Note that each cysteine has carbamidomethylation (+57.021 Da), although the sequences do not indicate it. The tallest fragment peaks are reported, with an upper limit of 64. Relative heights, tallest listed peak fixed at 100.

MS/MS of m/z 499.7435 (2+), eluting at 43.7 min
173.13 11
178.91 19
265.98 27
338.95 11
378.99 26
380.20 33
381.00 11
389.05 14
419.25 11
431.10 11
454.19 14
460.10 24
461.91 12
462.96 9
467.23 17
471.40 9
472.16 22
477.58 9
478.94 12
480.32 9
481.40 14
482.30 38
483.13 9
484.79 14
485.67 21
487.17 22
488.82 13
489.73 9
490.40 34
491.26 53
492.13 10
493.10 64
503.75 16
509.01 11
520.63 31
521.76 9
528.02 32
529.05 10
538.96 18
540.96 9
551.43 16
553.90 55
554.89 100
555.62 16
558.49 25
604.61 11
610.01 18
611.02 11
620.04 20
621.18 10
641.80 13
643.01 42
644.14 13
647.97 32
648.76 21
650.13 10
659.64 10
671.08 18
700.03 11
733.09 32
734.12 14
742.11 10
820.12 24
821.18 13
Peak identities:
precursor-H2O++	490.40
b6+	733.09
y2+	265.98
y3+	378.99
b4+	460.10
b7+	820.12
b5+	620.04
y1+	178.91
y5+	610.01
y4+	538.96
b3+	389.05
b6+ isotope	734.12
b7+ isotope	821.18
b5+ isotope	621.18
Shortlist:
#1 KFLACLSC - high
Modified residues: only the fixed ones | Precursor mass error: -0.1 ppm | Measured neutral mass: 997.472 Da | Residues the ladder does not order: K1-L3

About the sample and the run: Protease: trypsin. Fragmentation was done with CID. Low-resolution MS/MS; allow 0.5 m/z on fragment masses.